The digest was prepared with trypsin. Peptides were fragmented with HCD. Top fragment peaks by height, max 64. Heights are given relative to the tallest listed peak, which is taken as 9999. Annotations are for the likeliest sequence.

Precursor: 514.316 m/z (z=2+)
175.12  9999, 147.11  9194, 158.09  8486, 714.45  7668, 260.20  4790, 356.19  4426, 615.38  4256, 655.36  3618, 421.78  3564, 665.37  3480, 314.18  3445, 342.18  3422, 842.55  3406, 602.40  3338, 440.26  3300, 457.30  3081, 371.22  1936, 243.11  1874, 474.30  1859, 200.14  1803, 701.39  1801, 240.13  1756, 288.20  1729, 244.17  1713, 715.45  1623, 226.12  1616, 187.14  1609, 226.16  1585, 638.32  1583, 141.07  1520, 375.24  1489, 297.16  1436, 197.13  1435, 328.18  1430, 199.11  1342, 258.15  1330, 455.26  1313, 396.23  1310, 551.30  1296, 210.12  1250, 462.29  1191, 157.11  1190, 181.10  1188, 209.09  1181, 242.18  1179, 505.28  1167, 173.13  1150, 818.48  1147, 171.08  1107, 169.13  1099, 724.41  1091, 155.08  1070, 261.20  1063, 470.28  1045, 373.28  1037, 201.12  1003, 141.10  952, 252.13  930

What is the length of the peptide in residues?
9 residues in total.

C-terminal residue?
It is lysine (K).

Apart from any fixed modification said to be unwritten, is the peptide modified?
Modifications to report: none.

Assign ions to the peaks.
147.11 y1+; 260.20 y2+; 373.28 y3+; 615.38 y5+; 714.45 y6+; 842.55 y7+; 421.78 y7++; 457.30 y8++; 314.18 b3+; 655.36 b6+; 328.18 b6++; 242.18 y2-H2O+; 297.16 b3-NH3+; 396.23 b4-NH3+; 638.32 b6-NH3+; 158.09 a2+; 200.14 AK internal; 243.11 NQ internal; 342.18 VNQ internal; 356.19 NQL internal; 455.26 VNQL internal

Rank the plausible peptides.
NAKVNQLLK
ID confidence: confident, 99%